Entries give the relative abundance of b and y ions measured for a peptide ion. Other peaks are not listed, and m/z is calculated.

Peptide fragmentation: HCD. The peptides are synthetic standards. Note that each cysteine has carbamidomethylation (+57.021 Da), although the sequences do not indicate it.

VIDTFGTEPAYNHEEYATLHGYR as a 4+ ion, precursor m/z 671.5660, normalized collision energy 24
1128.0112(10) y19(2+)
1054.4771(26) y18(2+)
1025.9663(15) y17(2+)
975.4424(13) y16(2+)
910.9212(100) y15(2+)
863.4146(6) b8
862.3948(6) y14(2+)
826.8762(6) y13(2+)
824.3681(34) y21(3+)
786.0258(13) y20(3+)
752.3433(35) y19(3+)
745.3445(6) y12(2+)
703.3204(50) y18(3+)
684.3133(8) y17(3+)
650.6307(7) y16(3+)
645.3467(5) y5
607.6165(32) y15(3+)
532.2626(5) y4
490.7511(3) y8(2+)
429.2344(10) b4
395.2037(4) y3
373.7008(3) y6(2+)
328.1867(16) b3
213.1598(41) b2
175.1190(10) y1

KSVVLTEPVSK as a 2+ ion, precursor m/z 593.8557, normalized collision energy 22
1058.6093(100) y10
1040.5986(18) b10
971.5771(32) y9
953.5666(25) b9
872.5088(43) y8
854.4982(2) b8
773.4404(59) y7
757.4454(34) b7
660.3563(61) y6
628.4028(13) b6
559.3086(18) y5
529.8082(4) y10(2+)
527.3552(46) b5
520.8030(4) b10(2+)
477.2870(1) b9(2+)
430.2660(58) y4
427.7527(1) b8(2+)
414.2711(47) b4
333.2133(3) y3
315.2027(35) b3
234.1448(63) y2
216.1343(43) b2
147.1128(21) y1

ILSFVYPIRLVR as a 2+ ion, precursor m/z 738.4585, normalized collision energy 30
1301.7980(41) b11
1089.6455(6) b9
916.5727(19) y7
753.5094(24) y6
681.9164(22) y11(2+)
625.3744(23) y10(2+)
581.8584(7) y9(2+)
458.7900(8) y7(2+)
314.2074(20) b3
227.1754(26) b2
175.1190(100) y1

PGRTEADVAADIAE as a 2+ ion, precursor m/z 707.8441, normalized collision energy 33
1267.6277(1) b13
1196.5906(5) b12
1083.5065(63) b11
968.4796(7) b10
897.4424(10) b9
826.4053(14) b8
727.3369(21) b7
634.3175(1) b13(2+)
612.3100(3) b6
598.7990(3) b12(2+)
589.2828(1) y6
542.2569(100) b11(2+)
541.2729(3) b5
518.2457(1) y5
484.7434(10) b10(2+)
449.2249(30) b9(2+)
447.2086(1) y4
413.7063(24) b8(2+)
412.2303(1) b4
364.1721(20) b7(2+)
332.1816(2) y3
311.1826(1) b3
219.0975(24) y2
155.0815(1) b2
148.0604(12) y1

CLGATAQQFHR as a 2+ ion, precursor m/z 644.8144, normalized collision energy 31
1128.5908(3) y10
1015.5068(100) y9
958.4854(17) y8
887.4482(45) y7
786.4006(31) y6
715.3634(18) y5
587.3049(10) y4
564.7991(6) y10(2+)
508.2570(18) y9(2+)
503.2282(2) b5
459.2463(12) y3
444.2278(2) y7(2+)
402.1806(8) b4
331.1435(40) b3
312.1779(11) y2
274.1220(25) b2
175.1190(23) y1

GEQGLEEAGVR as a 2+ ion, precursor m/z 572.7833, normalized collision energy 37
958.4952(18) y9
830.4366(100) y8
773.4152(29) y7
660.3311(75) y6
531.2885(51) y5
485.2354(1) b5
402.2459(50) y4
372.1514(6) b4
331.2088(20) y3
315.1299(6) b3
274.1874(4) y2
187.0713(31) b2
175.1190(26) y1

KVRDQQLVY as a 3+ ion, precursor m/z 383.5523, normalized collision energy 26
868.4999(8) b7
755.4158(6) b6
627.3573(2) b5
499.2987(3) b4
484.2878(45) b8(2+)
434.7536(100) b7(2+)
384.2718(1) b3
378.2116(39) b6(2+)
314.1823(2) b5(2+)
281.1496(2) y2
250.1530(1) b4(2+)
228.1707(1) b2
182.0812(84) y1

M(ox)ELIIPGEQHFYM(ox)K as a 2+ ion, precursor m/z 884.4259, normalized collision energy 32
1491.7665(1) y12
1378.6824(4) y11
1311.6401(1) b11
1265.5983(14) y10
1152.5143(59) y9
1055.4615(4) y8
998.4400(1) y7
869.3975(2) y6
741.3389(7) y5
633.3028(2) y10(2+)
616.3375(3) b5
604.2800(4) y4
576.7607(7) y9(2+)
503.2534(38) b4
457.2115(3) y3
390.1693(100) b3
294.1482(2) y2
277.0853(52) b2
147.1128(1) y1

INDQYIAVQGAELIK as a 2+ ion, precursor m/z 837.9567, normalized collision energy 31
1561.8220(2) y14
1447.7792(12) y13
1332.7522(6) y12
1204.6936(36) y11
1041.6302(65) y10
928.5462(100) y9
917.4727(2) b8
857.5091(41) y8
818.4043(3) b7
758.4407(31) y7
747.3672(4) b6
634.2831(26) b5
630.3821(34) y6
573.3607(6) y5
502.3235(12) y4
471.2198(16) b4
373.2809(11) y3
343.1612(25) b3
260.1969(8) y2
228.1343(28) b2
147.1128(10) y1

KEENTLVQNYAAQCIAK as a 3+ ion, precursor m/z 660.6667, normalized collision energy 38
1056.5320(19) b9
1038.5037(28) y9
942.4891(14) b8
924.4608(29) y8
814.4305(47) b7
797.4063(7) y14(2+)
761.3975(100) y7
715.3621(81) b6
690.3604(91) y6
619.3232(30) y5
602.2780(92) b5
501.2303(14) b4
491.2646(56) y4
387.1874(6) b3
331.2340(22) y3
258.1448(14) b2
218.1499(34) y2
147.1128(25) y1

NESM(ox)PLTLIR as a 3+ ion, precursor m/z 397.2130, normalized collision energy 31
712.4716(39) y6
538.2944(7) y9(2+)
502.3347(38) y4
478.1602(7) b4
401.2871(36) y3
331.1248(4) b3
288.2030(100) y2
244.0928(25) b2
175.1190(61) y1